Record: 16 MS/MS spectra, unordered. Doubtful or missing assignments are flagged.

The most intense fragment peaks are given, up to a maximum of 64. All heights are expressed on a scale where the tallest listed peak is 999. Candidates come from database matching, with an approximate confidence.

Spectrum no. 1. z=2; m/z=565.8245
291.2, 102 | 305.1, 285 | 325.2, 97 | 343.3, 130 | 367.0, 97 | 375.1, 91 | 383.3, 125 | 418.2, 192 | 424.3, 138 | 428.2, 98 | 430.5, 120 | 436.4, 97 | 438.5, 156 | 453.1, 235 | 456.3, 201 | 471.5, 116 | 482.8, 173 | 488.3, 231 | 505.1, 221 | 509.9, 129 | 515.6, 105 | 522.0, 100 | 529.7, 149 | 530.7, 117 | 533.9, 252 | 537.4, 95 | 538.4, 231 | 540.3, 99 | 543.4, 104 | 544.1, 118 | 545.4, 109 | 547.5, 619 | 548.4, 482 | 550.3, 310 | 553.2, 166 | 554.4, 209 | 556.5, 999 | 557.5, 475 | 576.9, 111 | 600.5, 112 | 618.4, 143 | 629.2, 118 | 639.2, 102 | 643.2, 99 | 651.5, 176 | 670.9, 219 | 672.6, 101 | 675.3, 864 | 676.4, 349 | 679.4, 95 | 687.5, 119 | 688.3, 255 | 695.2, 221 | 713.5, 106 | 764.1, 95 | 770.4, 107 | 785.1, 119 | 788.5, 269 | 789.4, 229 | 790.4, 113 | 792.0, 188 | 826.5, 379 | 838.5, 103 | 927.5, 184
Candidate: LDLNGGISLTK (weak)
Observed mass: 1129.634 Da
Labelled peaks:
m/z 343.3: y3-H2O
m/z 428.2: a4
m/z 456.3: b4
m/z 556.5: precursor-H2O 2+
m/z 618.4: y6
m/z 675.3: y7
m/z 676.4: y7 isotope
m/z 770.4: b8

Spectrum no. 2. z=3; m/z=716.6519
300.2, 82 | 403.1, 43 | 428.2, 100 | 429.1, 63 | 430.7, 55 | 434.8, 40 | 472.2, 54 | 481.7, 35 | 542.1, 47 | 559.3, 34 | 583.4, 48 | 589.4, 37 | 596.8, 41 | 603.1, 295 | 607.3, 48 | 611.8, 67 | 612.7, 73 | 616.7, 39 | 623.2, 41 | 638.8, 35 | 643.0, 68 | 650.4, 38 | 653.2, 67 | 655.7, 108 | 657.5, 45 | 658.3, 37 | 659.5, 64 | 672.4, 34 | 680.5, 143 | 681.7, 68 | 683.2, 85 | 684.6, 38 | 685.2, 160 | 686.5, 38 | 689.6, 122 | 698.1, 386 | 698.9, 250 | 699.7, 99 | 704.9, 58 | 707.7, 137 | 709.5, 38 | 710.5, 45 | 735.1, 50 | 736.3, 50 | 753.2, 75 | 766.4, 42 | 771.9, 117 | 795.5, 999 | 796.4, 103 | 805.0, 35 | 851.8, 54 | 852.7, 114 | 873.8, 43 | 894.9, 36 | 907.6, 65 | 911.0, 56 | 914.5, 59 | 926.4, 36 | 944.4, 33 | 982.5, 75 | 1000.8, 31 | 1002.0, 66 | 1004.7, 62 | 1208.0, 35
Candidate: QGMEIPDGDDEEKDSVAQGK (strong)
PTMs: none | Formula: C86H138N24O38S | Error: +0.7 ppm | Matched intensity: 33% | Observed mass: 2146.934 Da
Labelled peaks:
m/z 300.2: b3-NH3
m/z 403.1: y4
m/z 428.2: b4-H2O
m/z 559.3: b5
m/z 589.4: y6
m/z 603.1: y11 2+
m/z 680.5: y13-H2O 2+
m/z 689.6: y13 2+
m/z 795.5: y15 2+
m/z 944.4: y9-NH3

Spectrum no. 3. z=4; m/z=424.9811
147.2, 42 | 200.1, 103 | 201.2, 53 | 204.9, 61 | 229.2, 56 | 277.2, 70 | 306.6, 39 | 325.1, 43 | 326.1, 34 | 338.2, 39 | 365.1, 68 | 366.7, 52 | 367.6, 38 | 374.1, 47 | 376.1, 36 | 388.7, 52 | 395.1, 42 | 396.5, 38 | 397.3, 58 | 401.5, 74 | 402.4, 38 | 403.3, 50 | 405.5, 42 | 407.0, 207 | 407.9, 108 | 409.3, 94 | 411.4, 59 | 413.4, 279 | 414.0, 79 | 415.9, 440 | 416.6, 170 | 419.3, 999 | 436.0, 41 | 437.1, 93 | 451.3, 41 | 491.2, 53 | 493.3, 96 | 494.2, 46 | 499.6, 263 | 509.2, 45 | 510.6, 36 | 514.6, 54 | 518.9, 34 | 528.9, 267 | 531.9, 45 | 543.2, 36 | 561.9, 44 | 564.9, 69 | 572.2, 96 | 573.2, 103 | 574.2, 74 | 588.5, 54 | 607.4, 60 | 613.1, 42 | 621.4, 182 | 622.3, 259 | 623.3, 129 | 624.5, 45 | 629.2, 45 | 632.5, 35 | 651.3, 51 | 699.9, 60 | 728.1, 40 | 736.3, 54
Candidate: unassigned
Observed mass: 1695.895 Da

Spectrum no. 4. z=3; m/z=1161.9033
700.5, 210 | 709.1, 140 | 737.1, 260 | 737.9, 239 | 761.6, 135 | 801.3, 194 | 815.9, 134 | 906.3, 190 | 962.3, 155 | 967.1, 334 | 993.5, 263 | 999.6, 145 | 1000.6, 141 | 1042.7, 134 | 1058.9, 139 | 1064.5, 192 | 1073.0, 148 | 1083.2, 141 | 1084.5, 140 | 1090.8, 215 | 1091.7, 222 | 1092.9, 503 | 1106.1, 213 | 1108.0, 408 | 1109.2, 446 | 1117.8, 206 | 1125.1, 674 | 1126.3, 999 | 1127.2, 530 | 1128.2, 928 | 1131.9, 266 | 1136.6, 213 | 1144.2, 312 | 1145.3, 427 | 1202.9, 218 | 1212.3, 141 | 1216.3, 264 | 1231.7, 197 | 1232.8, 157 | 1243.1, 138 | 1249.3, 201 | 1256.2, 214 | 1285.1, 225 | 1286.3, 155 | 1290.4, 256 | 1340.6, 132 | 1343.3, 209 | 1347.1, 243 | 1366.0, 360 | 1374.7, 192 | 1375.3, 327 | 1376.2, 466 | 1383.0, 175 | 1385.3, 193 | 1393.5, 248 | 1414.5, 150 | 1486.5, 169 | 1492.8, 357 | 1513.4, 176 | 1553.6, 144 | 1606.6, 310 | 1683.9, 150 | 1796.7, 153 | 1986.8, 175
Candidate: unassigned
Observed mass: 3482.688 Da

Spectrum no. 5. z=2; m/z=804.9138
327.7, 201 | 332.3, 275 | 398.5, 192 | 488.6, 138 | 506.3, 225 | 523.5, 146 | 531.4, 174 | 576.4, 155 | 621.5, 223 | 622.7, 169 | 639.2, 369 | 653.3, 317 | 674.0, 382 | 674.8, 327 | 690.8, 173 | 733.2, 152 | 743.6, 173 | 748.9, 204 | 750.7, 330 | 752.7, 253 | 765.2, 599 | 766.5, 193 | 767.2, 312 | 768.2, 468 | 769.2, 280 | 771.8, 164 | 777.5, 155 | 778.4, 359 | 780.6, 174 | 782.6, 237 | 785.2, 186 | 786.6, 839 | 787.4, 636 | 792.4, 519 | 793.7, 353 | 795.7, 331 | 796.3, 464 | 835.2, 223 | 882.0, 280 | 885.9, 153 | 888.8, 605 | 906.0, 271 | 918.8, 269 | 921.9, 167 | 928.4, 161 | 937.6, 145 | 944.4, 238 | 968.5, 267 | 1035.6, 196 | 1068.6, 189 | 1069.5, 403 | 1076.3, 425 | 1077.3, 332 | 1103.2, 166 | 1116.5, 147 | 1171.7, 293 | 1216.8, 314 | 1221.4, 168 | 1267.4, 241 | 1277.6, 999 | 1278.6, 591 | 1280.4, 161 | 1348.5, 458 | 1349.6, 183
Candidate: M[Oxidation]IAPLVDELAETYK (very weak)
Observed mass: 1607.813 Da
Labelled peaks:
m/z 332.3: b3
m/z 639.2: y11 2+
m/z 795.7: precursor-H2O 2+
m/z 968.5: y8
m/z 1069.5: b10
m/z 1277.6: y11
m/z 1278.6: y11 isotope
m/z 1348.5: y12
m/z 1349.6: y12 isotope

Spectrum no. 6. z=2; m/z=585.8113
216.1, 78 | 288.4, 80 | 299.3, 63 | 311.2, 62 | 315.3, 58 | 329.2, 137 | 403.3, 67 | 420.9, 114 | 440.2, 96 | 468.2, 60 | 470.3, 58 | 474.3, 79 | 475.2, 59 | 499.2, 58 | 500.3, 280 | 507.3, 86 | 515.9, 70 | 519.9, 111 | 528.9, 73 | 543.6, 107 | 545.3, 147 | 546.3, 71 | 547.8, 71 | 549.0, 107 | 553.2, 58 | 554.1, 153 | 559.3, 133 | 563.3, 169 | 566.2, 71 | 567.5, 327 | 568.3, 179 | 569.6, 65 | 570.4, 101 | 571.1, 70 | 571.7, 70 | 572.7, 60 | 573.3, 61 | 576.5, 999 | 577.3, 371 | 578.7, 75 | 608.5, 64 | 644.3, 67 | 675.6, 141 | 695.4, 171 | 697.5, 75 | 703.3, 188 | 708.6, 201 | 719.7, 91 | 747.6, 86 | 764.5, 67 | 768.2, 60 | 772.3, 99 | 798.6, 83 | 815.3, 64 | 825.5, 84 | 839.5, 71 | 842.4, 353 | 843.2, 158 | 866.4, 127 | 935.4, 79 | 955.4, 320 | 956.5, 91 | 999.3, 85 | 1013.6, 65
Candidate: SQLFINSYAK (moderate)
Observed mass: 1169.608 Da
Labelled peaks:
m/z 216.1: b2
m/z 311.2: b3-H2O
m/z 329.2: b3
m/z 468.2: y4
m/z 576.5: precursor-H2O 2+
m/z 695.4: y6
m/z 703.3: b6
m/z 772.3: b7-H2O
m/z 842.4: y7
m/z 935.4: b8-H2O
m/z 955.4: y8
m/z 956.5: y8 isotope

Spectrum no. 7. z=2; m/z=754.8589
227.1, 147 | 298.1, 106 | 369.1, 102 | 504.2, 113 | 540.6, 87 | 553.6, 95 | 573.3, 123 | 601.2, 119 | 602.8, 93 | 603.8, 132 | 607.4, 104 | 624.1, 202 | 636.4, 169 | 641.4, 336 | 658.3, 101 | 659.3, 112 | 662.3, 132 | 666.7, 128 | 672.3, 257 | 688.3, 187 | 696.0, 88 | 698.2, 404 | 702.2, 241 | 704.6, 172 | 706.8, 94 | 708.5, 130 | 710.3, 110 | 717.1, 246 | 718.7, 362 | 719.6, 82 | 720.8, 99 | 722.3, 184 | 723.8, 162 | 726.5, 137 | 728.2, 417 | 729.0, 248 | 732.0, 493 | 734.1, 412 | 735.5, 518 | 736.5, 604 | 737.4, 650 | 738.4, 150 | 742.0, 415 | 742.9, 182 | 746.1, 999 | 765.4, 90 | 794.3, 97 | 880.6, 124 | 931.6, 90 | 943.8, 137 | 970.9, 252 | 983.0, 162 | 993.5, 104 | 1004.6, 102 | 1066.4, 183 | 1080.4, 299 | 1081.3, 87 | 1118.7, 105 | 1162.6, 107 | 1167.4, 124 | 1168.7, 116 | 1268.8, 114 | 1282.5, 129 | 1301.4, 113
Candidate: INNSSNNNFISER (strong)
PTMs: none | Formula: C61H97N21O24 | Error: +1.1 ppm | Matched intensity: 20% | Observed mass: 1507.703 Da
Labelled peaks:
m/z 504.2: y4
m/z 641.4: y11 2+
m/z 698.2: y12 2+
m/z 746.1: precursor-H2O 2+
m/z 765.4: y6
m/z 993.5: y8
m/z 1080.4: y9
m/z 1081.3: y9 isotope
m/z 1118.7: b10
m/z 1167.4: y10

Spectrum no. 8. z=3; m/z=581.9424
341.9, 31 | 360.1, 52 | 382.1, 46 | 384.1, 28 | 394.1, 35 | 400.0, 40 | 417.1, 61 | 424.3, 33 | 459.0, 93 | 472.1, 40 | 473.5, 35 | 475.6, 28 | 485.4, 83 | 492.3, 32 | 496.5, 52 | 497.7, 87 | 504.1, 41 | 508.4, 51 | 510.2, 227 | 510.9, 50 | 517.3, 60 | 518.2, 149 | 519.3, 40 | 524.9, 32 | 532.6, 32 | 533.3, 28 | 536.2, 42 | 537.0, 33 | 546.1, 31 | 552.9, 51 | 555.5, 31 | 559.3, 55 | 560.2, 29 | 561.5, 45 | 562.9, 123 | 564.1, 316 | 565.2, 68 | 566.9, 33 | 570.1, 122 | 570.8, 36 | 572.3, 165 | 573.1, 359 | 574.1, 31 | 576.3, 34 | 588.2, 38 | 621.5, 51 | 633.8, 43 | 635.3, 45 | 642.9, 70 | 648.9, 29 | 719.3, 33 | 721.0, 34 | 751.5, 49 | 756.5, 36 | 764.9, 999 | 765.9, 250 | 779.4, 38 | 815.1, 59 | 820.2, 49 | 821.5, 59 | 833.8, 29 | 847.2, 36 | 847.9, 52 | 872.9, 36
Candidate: not identified
Observed mass: 1742.805 Da

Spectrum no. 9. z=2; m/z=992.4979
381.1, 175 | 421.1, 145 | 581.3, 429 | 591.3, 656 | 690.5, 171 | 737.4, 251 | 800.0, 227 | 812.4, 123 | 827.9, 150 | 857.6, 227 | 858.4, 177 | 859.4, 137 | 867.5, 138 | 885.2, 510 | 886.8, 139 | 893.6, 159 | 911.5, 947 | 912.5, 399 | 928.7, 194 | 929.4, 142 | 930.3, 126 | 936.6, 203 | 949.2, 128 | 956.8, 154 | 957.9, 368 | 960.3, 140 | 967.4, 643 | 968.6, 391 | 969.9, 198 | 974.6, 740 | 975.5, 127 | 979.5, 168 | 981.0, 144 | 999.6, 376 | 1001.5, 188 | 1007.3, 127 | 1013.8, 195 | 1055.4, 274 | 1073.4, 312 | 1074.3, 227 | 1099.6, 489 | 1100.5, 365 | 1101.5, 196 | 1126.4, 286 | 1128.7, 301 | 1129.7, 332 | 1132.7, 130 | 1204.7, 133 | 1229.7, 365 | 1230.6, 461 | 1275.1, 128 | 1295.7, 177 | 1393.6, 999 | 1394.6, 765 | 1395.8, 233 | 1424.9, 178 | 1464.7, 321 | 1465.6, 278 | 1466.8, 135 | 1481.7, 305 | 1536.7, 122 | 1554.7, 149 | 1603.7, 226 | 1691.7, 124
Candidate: unidentified
Observed mass: 1982.981 Da

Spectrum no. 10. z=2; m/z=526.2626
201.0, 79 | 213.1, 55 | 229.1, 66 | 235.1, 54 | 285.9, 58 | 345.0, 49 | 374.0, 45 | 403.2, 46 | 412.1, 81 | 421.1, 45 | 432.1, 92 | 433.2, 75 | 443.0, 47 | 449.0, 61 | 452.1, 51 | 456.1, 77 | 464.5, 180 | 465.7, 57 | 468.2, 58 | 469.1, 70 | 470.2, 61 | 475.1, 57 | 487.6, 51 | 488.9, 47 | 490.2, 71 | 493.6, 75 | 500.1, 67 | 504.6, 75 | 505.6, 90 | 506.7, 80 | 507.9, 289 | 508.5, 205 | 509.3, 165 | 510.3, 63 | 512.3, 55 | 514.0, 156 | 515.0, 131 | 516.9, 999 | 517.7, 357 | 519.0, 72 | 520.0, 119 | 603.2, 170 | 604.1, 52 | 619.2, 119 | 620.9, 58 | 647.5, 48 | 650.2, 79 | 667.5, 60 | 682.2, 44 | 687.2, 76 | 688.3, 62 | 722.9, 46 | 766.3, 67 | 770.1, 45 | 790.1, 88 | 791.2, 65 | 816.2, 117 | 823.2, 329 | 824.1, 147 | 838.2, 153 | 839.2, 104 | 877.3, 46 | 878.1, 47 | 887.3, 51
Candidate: DLGYQTAQR (strong)
PTMs: none | Formula: C44H70N14O16 | Error: +1.2 ppm | Matched intensity: 29% | Observed mass: 1050.511 Da
Labelled peaks:
m/z 229.1: b2
m/z 412.1: y7 2+
m/z 516.9: precursor-H2O 2+
m/z 603.2: y5
m/z 604.1: y5 isotope
m/z 766.3: y6
m/z 823.2: y7
m/z 824.1: y7 isotope
m/z 877.3: b8

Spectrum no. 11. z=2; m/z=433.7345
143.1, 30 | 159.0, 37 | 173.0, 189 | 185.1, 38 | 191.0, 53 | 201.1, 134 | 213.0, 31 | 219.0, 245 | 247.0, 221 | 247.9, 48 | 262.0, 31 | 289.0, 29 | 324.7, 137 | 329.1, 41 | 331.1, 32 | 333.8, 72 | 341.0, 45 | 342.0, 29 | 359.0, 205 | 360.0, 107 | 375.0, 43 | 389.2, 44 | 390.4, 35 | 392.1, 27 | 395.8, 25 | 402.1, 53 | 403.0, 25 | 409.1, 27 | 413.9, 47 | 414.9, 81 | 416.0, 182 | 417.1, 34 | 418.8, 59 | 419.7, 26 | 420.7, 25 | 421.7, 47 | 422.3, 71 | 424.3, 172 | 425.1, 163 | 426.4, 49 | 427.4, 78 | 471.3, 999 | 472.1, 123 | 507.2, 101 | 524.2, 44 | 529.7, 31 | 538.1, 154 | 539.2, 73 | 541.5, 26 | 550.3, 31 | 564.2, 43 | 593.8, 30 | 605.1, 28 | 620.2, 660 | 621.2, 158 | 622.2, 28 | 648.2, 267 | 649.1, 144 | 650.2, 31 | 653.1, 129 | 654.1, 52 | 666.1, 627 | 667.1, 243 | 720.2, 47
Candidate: SLQYLDK (strong)
PTMs: none | Formula: C39H63N9O13 | Error: -0.1 ppm | Matched intensity: 30% | Observed mass: 865.454 Da
Labelled peaks:
m/z 173.0: a2
m/z 201.1: b2
m/z 262.0: y2
m/z 324.7: y5-H2O 2+
m/z 329.1: b3
m/z 375.0: y3
m/z 538.1: y4
m/z 539.2: y4 isotope
m/z 605.1: b5
m/z 648.2: y5-H2O
m/z 649.1: y5-H2O isotope
m/z 666.1: y5
m/z 667.1: y5 isotope
m/z 720.2: b6

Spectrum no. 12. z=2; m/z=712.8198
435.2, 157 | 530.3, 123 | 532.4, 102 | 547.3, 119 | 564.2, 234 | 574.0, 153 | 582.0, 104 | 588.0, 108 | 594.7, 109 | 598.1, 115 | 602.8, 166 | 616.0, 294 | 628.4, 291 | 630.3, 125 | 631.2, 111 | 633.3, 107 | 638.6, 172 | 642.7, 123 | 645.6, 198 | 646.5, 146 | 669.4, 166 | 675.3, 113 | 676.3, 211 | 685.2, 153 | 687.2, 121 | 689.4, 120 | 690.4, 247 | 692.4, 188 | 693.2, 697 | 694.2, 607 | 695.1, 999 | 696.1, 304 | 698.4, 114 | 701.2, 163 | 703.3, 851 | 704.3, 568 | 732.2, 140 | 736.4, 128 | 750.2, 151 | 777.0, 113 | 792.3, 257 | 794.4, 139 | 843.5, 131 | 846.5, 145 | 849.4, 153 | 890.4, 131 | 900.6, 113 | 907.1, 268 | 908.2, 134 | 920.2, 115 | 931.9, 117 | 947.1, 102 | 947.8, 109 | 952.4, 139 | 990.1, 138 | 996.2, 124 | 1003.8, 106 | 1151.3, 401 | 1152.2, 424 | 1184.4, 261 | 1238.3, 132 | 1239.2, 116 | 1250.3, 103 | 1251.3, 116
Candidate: WSDEDVEEFIR (very strong)
PTMs: none | Formula: C63H89N15O23 | Error: -0.4 ppm | Matched intensity: 18% | Observed mass: 1423.625 Da
Labelled peaks:
m/z 435.2: y3
m/z 564.2: y4
m/z 693.2: y5
m/z 732.2: b6
m/z 792.3: y6
m/z 990.1: b8
m/z 1151.3: y9
m/z 1238.3: y10
m/z 1239.2: y10 isotope
m/z 1250.3: b10

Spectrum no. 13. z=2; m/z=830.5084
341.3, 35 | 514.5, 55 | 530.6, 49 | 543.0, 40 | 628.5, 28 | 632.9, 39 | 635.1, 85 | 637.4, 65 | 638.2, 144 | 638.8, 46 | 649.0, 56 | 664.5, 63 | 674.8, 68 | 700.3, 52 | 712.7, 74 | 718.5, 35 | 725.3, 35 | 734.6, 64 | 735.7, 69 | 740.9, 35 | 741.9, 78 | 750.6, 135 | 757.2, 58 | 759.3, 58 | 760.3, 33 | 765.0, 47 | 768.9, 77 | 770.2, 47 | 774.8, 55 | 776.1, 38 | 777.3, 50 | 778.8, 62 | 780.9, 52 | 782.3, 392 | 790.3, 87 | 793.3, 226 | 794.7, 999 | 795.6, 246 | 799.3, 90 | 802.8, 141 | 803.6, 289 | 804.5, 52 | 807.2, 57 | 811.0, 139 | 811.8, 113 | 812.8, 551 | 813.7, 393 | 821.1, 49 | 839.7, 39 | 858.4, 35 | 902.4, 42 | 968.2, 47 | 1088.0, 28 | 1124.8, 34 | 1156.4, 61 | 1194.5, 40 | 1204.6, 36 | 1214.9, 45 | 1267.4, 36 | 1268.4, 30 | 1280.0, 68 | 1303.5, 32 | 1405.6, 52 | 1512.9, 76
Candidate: no confident match
Observed mass: 1659.002 Da

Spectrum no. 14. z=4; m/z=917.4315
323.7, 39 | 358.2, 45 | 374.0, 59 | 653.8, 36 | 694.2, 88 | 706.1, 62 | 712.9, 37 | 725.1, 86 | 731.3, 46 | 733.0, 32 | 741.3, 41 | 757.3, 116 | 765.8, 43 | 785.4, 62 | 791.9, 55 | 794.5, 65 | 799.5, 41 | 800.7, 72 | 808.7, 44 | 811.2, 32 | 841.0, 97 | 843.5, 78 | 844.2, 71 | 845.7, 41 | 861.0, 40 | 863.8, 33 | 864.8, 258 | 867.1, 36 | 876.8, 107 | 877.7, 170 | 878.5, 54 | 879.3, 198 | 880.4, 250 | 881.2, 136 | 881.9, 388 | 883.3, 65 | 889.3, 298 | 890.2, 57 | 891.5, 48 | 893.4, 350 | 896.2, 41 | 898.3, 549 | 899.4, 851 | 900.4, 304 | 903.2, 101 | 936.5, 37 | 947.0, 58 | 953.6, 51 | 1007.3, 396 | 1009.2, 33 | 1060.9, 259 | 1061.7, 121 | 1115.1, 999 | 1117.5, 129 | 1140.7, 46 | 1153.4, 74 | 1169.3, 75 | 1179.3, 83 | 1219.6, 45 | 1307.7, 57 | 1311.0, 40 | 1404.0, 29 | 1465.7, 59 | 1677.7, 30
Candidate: no peptide assigned
Observed mass: 3665.697 Da

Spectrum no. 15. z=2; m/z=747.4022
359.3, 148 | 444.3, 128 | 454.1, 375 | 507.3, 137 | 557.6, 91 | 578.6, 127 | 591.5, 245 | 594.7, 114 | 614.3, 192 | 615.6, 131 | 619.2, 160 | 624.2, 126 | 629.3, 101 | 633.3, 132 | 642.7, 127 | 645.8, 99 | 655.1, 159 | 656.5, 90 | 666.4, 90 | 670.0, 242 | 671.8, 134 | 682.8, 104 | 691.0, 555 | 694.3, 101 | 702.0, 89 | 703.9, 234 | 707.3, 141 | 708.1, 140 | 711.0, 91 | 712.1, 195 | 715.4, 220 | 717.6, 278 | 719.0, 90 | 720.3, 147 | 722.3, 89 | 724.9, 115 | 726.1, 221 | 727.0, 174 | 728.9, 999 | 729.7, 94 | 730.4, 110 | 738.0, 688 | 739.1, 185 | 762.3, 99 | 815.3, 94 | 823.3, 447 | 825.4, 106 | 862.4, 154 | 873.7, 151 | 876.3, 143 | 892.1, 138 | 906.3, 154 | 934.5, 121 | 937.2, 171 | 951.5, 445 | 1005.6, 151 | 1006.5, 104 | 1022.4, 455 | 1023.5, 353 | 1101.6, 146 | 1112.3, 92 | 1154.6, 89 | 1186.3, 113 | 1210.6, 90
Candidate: SLGTIAQSGTANFVK (strong)
PTMs: none | Formula: C65H108N18O22 | Error: +0.9 ppm | Matched intensity: 29% | Observed mass: 1492.790 Da
Labelled peaks:
m/z 359.3: b4
m/z 454.1: b5-H2O
m/z 507.3: y4
m/z 703.9: y14 2+
m/z 738.0: precursor-H2O 2+
m/z 815.3: b9
m/z 823.3: y8
m/z 951.5: y9
m/z 1022.4: y10
m/z 1023.5: y10 isotope
m/z 1101.6: b12

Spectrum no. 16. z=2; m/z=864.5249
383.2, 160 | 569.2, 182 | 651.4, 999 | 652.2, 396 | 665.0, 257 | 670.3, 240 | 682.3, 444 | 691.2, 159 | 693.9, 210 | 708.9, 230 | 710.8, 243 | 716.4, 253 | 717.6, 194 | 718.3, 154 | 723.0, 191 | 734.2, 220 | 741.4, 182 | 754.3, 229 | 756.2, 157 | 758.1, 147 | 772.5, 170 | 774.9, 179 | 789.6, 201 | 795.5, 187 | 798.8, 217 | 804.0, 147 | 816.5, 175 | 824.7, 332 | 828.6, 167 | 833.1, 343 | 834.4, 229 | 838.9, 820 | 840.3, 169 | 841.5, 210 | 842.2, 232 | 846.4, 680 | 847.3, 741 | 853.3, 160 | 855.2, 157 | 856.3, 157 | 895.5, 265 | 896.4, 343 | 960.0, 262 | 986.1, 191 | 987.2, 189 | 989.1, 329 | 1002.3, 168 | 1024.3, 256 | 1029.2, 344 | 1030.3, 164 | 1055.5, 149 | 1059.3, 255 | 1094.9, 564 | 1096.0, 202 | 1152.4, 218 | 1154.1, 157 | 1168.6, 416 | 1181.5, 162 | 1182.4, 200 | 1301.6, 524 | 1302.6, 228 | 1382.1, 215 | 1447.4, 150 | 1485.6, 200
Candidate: ALGANPPIVPGLPAISIK (weak)
Observed mass: 1727.035 Da
Labelled peaks:
m/z 651.4: y13 2+
m/z 734.2: b8
m/z 741.4: y7
m/z 772.5: y16 2+
m/z 833.1: b9
m/z 855.2: precursor-H2O 2+
m/z 895.5: y9
m/z 1301.6: y13
m/z 1302.6: y13 isotope

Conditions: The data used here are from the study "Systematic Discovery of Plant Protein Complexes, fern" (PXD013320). The material is from Ceratopteris richardii. Native protein complexes of fern (Ceratopteris richardii) frond extract were separated by size exclusion chromatography to profile co-fractionating proteins. Runs are consecutive fractions of a single separation, with no treatment comparison. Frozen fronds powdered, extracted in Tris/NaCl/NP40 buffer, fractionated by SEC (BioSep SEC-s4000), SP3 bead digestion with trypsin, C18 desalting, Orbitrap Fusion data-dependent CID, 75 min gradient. The protease here was trypsin. Data were collected on Orbitrap Fusion. Fragments were measured at unit resolution, so match them within 0.5 m/z.